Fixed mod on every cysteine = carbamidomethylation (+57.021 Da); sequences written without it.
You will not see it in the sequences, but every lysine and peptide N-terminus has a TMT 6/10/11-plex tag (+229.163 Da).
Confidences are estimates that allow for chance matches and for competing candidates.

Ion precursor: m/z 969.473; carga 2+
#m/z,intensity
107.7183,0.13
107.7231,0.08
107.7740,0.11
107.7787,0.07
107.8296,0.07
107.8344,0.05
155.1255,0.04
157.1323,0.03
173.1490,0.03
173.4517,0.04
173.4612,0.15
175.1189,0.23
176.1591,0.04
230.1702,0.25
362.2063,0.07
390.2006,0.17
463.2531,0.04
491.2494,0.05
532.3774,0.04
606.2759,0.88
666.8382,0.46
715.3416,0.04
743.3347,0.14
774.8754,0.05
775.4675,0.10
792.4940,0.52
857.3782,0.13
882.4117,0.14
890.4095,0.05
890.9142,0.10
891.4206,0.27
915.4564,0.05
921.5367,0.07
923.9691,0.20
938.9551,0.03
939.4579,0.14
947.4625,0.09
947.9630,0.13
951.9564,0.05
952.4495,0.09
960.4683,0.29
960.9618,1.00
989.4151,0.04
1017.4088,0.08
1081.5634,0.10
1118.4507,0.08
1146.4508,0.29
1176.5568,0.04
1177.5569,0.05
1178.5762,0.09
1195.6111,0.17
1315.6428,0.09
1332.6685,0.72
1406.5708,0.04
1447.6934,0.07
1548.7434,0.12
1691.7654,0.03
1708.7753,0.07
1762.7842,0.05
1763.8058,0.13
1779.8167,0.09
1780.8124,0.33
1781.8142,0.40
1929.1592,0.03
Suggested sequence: CTDHNCEPYKR
Posterior probability: 0.99
Not ruled out: n/a
Molecular formula: C75[13C]8H130N22[15N]2O25S2
Theoretical neutral mass: 1936.9289 Da
Matched intensity: 67%
Bond coverage: 9 of 10
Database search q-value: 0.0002
Protein: Zona pellucida-binding protein 1 (ZPBP, Q9BS86)
Organism: Homo sapiens
Order taken from the database: P8-Y9
Ion assignments: 175.12 y1 | 532.38 y2 | 792.49 y4 | 921.54 y5 | 1081.56 y6 | 1195.61 y7 | 1332.67 y8 | 666.84 y8 2+ | 1447.69 y9 | 1548.74 y10 | 774.88 y10 2+ | 390.20 b1 | 491.25 b2 | 606.28 b3 | 743.33 b4 | 857.38 b5 | 1017.41 b6 | 1146.45 b7 | 1406.57 b9 | 882.41 b10 2+ | 775.47 y4-NH3 | 1178.58 y7-NH3 | 1315.64 y8-NH3 | 715.34 y9-H2O 2+ | 362.21 a1 | 463.25 a2 | 989.42 a6 | 1118.45 a7 | 960.47 parent-H2O 2+ | 960.96 parent-NH3 2+ | 230.17 cleaved tag

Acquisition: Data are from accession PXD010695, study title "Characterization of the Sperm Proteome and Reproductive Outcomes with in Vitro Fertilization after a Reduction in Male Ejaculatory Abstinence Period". Species: Homo sapiens. The sample: material: sperm from semen; clinical group: normal. Cleavage enzyme: trypsin. Data were collected with HCD fragmentation on Orbitrap Fusion.